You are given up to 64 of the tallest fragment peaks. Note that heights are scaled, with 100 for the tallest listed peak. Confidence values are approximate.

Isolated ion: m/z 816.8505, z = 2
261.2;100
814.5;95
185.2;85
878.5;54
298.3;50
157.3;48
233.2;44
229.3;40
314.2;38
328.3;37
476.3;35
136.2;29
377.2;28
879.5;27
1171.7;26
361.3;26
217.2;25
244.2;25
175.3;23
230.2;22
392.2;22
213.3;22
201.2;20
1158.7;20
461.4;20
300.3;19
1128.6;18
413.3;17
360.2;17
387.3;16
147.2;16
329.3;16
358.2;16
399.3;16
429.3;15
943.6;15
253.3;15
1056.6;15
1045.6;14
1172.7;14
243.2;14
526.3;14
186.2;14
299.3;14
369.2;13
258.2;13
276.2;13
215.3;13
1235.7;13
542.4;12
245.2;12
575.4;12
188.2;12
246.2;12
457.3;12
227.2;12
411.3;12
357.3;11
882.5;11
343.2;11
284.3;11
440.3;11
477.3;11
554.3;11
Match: MEMIDMSGYVAEEK (99%)
Mods: none
Elemental formula: C68H109N15O25S3
Calculated monoisotopic mass: 1631.6881 Da
Intensity explained: 23%
Backbone bonds with an ion: 8 of 13
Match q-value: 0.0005
Organism: Apis mellifera
Observed mass: 1631.686 Da
Residues whose order the peaks leave open: M1-E2, D5-M6, S7-Y9, A11-E12
Annotation: y1 (147.2), y2 (276.2), y4 (476.3), y5 (575.4), y8 (882.5), y10 (1128.6), b2 (261.2), b3 (392.2), y2-H2O (258.2), y3-H2O (387.3), b2-H2O (243.2), a2 (233.2), Imm-Y (136.2)

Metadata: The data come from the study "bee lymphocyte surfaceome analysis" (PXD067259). Species sampled: Apis mellifera. Sample details: material: hemocytes; extract: cell-surface tryptic shaving peptides. The proteins were cleaved with trypsin. Instrument and fragmentation method: Orbitrap Exploris 240, HCD. Fragments were measured at unit resolution, so match them within 0.5 m/z.